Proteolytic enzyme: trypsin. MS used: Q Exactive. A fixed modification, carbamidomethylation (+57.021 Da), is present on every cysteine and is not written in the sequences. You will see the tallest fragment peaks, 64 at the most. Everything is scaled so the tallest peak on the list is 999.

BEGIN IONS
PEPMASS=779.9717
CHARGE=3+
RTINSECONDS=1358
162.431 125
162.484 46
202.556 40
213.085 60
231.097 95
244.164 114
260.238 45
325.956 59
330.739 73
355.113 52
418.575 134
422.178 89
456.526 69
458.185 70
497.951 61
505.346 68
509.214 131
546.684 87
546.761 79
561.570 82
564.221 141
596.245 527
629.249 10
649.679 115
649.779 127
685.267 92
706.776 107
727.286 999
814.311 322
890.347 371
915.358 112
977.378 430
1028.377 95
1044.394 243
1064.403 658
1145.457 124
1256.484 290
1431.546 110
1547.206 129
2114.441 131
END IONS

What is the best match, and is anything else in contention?
HTQCGTETETESSYMSSSCR (confidence 99%)

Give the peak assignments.
422.178 [y3], 509.214 [y4], 596.245 [y5], 727.286 [y6], 890.347 [y7], 977.378 [y8], 1064.403 [y9], 685.267 [b6], 814.311 [b7], 915.358 [b8], 458.185 [b8²⁺], 1044.394 [b9], 1145.457 [b10], 564.221 [b10-H2O²⁺], 1256.484 [b11-H2O], 629.249 [b11-NH3²⁺], 1431.546 [b13-NH3], 213.085 [TE-H2O internal], 231.097 [TE internal]

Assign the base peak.
The peak at m/z 727.286 is the ion y6, which here means the last 6 residues (MSSSCR), charge 1+.

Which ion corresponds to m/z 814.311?
The annotation at m/z 814.311 is b7, which stands for the first 7 residues (HTQCGTE), charge 1+.

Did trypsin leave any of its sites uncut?
Missed cleavages: none.

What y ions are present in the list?
y3, y4, y5, y6, y7, y8 and y9.